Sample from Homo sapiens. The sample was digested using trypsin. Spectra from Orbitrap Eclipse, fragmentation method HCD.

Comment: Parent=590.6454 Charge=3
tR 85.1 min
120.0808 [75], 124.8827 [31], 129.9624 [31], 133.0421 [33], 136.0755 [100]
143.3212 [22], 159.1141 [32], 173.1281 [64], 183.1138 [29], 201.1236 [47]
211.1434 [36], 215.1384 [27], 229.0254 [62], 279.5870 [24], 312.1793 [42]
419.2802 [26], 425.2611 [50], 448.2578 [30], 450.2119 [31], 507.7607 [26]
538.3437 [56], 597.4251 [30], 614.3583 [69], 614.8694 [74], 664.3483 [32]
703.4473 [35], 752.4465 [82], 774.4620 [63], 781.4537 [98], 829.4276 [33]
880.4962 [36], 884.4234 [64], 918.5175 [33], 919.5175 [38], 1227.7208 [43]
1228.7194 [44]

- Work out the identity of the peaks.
  752.4465 y6; 173.1281 a2; 538.3437 y4; 425.2611 y3; 201.1236 b2; 312.1793 y2; 880.4962 y7; 133.0421 imm(C(cam)); 664.3483 y11(2+); 183.1138 b2-18

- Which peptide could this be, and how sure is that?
  LSLESC(+57.02)SLQDVLLHR (prob. 99%)

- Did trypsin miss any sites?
  It has none.

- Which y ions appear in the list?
  y2, y3, y4, y6, y7 and y11.